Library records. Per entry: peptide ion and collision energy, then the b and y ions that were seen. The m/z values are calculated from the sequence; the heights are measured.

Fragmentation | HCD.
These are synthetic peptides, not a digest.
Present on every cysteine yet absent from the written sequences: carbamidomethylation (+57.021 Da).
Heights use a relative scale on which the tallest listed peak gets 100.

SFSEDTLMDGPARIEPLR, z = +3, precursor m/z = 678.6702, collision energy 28
175.119	4	y1
235.108	21	b2
322.140	5	b3
385.256	5	y3
504.801	50	y9^2
562.315	8	y10^2
566.209	1	b5
627.835	19	y11^2
684.377	16	y12^2
734.901	23	y13^2
792.414	35	y14^2
856.935	21	y15^2
900.451	100	y16^2
1008.595	1	y9

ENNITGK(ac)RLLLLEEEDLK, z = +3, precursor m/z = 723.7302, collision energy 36
147.113	65	y1
244.093	51	b2
260.197	100	y2
358.136	35	b3
375.224	31	y3
504.266	21	y4
633.309	28	y5
685.898	5	y11^2
762.352	35	y6
799.462	30	y13^2
849.985	69	y14^2
875.436	41	y7
906.527	9	y15^2
963.549	12	y16^2
988.520	29	y8
1101.604	8	y9
1214.688	3	y10
1294.748	3	b11

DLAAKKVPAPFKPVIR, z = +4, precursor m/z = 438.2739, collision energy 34
175.119	25	y1
229.118	29	b2
242.666	35	y4^2
286.185	5	y7^3
288.203	13	y2
300.155	13	b3
306.713	6	y5^2
342.215	16	y9^3
363.729	5	b7^2
371.193	6	b4
380.247	3	y6^2
387.271	11	y3
428.774	97	y7^2
460.634	6	y12^3
464.292	21	y8^2
484.324	100	y4
496.300	2	b10^2
507.992	32	y14^3
512.819	32	y9^2
562.353	8	y10^2
612.419	17	y5
626.400	5	y11^2
627.382	8	b6
690.448	2	y12^2
726.451	6	b7
759.488	11	y6
856.540	13	y7
927.577	2	y8
1024.630	3	y9

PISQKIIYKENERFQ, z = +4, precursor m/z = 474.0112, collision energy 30
147.076	11	y1
211.144	21	b2
277.668	5	b5^2
294.145	4	y2
298.176	11	b3
334.211	18	b6^2
390.753	2	b7^2
400.904	2	b10^3
426.235	17	b4
447.238	2	y10^3
450.246	9	y3
475.738	41	y7^2
489.937	4	y11^3
532.623	1	y12^3
533.967	3	b13^3
536.332	2	b9^2
554.330	28	b5
557.270	74	y8^2
561.634	53	y13^3
579.289	11	y4
582.989	2	b14^3
599.328	37	y14^3
600.853	2	b10^2
613.812	100	y9^2
667.414	3	b6
670.354	49	y10^2
693.331	25	y5
734.401	23	y11^2
798.431	4	y12^2
822.374	43	y6
841.947	11	y13^2
950.469	20	y7
1113.532	9	y8
1226.616	2	y9

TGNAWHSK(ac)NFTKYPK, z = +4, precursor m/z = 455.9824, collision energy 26
147.113	12	y1
159.076	25	b2
244.166	17	y2
268.166	2	y4^2
273.119	2	b3
407.229	10	y3
431.231	4	y10^3
493.258	16	y11^3
516.937	23	y12^3
535.324	7	y4
554.951	37	y13^3
558.939	10	b14^3
573.958	100	y14^3
577.814	23	y9^2
636.372	16	y5
646.343	43	y10^2
739.383	35	y11^2
774.902	20	y12^2
783.440	3	y6
837.905	5	b14^2
897.483	4	y7
1154.620	3	y9

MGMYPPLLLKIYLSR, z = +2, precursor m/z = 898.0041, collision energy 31
175.119	3	y1
189.069	9	b2
320.110	28	b3
483.173	2	b4
538.298	3	y4
559.868	1	y9^2
580.226	2	b5
608.395	9	y10^2
651.382	4	y5
656.921	100	y11^2
738.453	7	y12^2
779.477	6	y6
832.484	1	y14^2
892.561	7	y7
903.447	1	b8
1005.646	5	y8
1118.730	2	y9
1215.782	20	y10
1257.710	1	b11
1312.835	50	y11
1475.898	2	y12

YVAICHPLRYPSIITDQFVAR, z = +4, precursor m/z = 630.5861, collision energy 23
246.156	2	y2
263.139	17	b2
345.224	7	y3
418.717	5	y7^2
492.293	12	y4
561.973	2	b14^3
595.655	2	b15^3
620.352	7	y5
691.695	5	y17^3
729.372	10	b12^2
735.378	10	y6
753.069	100	y19^3
785.914	17	b13^2
786.091	10	y20^3
836.426	15	y7
842.456	12	b14^2
888.494	7	y15^2
950.493	5	b16^2
1014.522	5	b17^2